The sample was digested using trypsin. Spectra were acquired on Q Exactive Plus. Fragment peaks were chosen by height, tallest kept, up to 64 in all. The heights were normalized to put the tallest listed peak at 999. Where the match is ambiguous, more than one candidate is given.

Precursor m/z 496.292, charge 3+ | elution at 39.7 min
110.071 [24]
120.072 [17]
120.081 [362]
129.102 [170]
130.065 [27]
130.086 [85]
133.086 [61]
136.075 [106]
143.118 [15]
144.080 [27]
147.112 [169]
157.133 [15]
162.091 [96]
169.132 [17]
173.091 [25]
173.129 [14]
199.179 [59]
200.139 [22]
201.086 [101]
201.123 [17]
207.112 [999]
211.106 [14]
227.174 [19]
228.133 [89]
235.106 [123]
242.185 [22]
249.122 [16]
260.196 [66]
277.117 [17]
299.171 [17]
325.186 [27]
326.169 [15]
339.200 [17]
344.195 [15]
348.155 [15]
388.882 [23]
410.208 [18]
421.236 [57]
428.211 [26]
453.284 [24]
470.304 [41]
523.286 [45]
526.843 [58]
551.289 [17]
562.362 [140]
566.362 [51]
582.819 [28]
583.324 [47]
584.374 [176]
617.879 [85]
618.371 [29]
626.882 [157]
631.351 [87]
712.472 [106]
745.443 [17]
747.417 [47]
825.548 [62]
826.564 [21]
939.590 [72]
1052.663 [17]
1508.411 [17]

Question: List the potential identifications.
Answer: SFEALNLKPNLLK
Chance of being right: 0.99
Could also be: none

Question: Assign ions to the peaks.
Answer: 147.112 is y1; 260.196 is y2; 584.374 is y5; 712.472 is y6; 825.548 is y7; 939.590 is y8; 470.304 is y8++; 1052.663 is y9; 526.843 is y9++; 562.362 is y10++; 626.882 is y11++; 235.106 is b2; 129.102 is y1-H2O; 130.086 is y1-NH3; 242.185 is y2-H2O; 617.879 is y11-H2O++; 618.371 is y11-NH3++; 207.112 is a2; 173.091 is EA-CO internal; 199.179 is LL-CO internal; 200.139 is LN-CO internal; 201.086 is EA internal; 227.174 is LL internal; 228.133 is LN internal; 249.122 is FE-CO internal; 277.117 is FE internal; 299.171 is ALN internal; 325.186 is PNL internal; 348.155 is FEA internal; 428.211 is EALN internal; 120.081 is immonium F

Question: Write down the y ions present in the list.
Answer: y1, y2, y5, y6, y7, y8, y9, y10 and y11.

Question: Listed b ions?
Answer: b2.

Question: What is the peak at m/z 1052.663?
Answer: m/z 1052.663: y9, the last 9 residues (LNLKPNLLK), charge 1+.